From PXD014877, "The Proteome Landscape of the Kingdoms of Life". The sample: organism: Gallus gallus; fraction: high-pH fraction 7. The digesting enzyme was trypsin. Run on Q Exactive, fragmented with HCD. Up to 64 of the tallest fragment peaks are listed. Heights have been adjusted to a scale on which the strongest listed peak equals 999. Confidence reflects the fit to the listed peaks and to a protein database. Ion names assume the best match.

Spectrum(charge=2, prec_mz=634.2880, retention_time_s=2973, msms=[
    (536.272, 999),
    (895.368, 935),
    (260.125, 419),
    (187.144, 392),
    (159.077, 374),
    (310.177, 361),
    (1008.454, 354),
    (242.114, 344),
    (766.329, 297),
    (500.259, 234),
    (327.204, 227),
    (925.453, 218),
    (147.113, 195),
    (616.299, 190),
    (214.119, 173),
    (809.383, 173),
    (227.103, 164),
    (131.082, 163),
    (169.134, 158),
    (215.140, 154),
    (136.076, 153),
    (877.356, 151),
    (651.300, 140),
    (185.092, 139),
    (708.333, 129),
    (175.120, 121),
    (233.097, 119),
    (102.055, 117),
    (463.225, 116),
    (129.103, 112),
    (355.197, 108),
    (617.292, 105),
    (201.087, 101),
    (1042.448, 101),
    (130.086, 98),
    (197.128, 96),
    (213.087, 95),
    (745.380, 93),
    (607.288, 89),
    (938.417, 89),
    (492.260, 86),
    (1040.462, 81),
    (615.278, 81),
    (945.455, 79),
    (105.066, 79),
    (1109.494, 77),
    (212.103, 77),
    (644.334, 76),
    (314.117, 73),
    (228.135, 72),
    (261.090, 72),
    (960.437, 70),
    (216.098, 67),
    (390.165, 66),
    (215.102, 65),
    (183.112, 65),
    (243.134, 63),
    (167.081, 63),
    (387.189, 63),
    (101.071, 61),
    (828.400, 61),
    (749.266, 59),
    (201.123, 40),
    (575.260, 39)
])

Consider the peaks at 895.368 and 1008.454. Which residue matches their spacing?
Gap: 113.086 | Match: leucine or isoleucine (L/I) | Residue mass: 113.084

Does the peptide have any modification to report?
Nope.

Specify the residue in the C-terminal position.
The residue is lysine (K).

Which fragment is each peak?
147.11,y(1) +K
310.18,y(2) +Y
536.27,y(4) +PE
651.30,y(5) +D
766.33,y(6) +D
895.37,y(7) +E
1008.45,y(8) +I
1109.49,y(9) +T
159.08,b(2) +TG
260.13,b(3) +T
129.10,y(1)-H2O
130.09,y(1)-NH3
877.36,y(7)-H2O
242.11,b(3)-H2O
355.20,b(4)-H2O
131.08,a(2)
185.09,internal DP-CO
187.14,internal TI-CO
197.13,internal TI-H2O
213.09,internal DP
215.14,internal TI
227.10,internal PE
243.13,internal IE
390.17,internal PEY
102.06,imm. E
136.08,imm. Y

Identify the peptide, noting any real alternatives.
{"TGTIEDDPEYK": "secure, 99%"}

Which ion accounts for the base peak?
m/z 536.272 is labelled y(4), which refers to the last 4 residues (PEYK), charge 1+.

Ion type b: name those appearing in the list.
b2 and b3.

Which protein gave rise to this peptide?
UPF3B regulator of nonsense mediated mRNA decay (UPF3B, A0A8V0YHN4, Gallus gallus), residues 275 to 285 (other genes whose proteins hold it: 1).

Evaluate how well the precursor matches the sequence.
Computed m/z 634.2881, giving -0.1 ppm error.